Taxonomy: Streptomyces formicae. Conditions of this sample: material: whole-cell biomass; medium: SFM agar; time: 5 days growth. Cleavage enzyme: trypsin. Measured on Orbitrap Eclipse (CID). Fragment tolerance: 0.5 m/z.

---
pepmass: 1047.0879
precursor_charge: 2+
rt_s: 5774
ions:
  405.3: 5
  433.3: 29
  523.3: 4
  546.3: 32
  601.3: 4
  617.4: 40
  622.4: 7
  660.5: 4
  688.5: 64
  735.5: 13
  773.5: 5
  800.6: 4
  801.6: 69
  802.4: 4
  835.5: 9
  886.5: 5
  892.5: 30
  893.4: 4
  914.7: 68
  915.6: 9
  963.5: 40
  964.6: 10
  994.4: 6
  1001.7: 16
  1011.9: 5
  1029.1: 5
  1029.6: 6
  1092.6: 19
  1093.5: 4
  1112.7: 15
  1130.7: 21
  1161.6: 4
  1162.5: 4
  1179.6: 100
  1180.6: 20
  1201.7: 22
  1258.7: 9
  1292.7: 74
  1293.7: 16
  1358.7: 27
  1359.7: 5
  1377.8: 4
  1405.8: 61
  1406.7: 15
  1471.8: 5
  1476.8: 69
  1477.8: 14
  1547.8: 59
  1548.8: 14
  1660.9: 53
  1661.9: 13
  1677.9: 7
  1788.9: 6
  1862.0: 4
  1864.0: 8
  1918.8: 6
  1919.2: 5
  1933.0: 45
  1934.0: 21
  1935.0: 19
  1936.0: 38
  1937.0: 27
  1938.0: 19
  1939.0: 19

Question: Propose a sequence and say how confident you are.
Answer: [TMTpro]-QLAALISEAGFSNAGLAR [99%]

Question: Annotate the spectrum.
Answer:
405.3	a1
433.3	b1
546.3	b2
601.3	y6
617.4	b3
660.5	a4
688.5	b4 or y7
773.5	a5
801.6	b5
802.4	b5 isotope
835.5	y8
886.5	a6
892.5	y9
893.4	y9 isotope
914.7	b6
915.6	b6 isotope
963.5	y10
964.6	y10 isotope
1001.7	b7
1092.6	y11
1093.5	y11 isotope
1112.7	b8-H2O
1130.7	b8
1161.6	y12-H2O
1179.6	y12
1180.6	y12 isotope
1201.7	b9
1258.7	b10
1292.7	y13
1293.7	y13 isotope
1377.8	a11
1405.8	y14
1406.7	y14 isotope
1476.8	y15
1477.8	y15 isotope
1547.8	y16
1548.8	y16 isotope
1660.9	y17
1661.9	y17 isotope
1677.9	b14
1919.2	b17

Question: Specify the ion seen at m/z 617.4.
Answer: That's b3 at m/z 617.4, in other words the first 3 residues (QLA), charge 1+.